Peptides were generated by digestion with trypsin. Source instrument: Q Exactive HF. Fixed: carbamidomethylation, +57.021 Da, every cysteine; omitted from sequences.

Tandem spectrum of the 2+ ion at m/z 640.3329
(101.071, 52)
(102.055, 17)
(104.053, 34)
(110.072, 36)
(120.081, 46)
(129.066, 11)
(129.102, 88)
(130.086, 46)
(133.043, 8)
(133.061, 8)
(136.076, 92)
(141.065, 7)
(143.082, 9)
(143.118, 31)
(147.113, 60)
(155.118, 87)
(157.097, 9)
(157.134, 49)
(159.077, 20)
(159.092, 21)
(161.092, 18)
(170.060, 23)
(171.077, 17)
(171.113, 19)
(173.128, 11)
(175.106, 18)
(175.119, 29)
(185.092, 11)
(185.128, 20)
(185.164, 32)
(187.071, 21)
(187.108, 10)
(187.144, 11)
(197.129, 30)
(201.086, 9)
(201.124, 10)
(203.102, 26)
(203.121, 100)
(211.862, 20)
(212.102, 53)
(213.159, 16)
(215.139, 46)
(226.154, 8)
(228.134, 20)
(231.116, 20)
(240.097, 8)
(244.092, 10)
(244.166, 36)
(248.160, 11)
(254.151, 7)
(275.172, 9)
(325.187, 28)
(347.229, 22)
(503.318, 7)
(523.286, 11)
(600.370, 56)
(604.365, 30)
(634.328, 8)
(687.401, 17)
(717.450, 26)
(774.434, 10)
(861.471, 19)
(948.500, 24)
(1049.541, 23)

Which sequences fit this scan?
VMTSSSSPGVSLK (0.99)

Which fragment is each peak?
203.121 a2, 129.102 y1-H2O, 147.113 y1, 600.370 y6, 130.086 y1-NH3, 104.053 Imm-M, 948.500 y10, 1049.541 y11, 347.229 y3, 231.116 b2, 861.471 y9, 687.401 y7, 774.434 y8, 503.318 y5, 254.151 internal-PGV

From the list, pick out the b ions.
b2.

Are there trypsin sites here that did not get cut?
None were missed.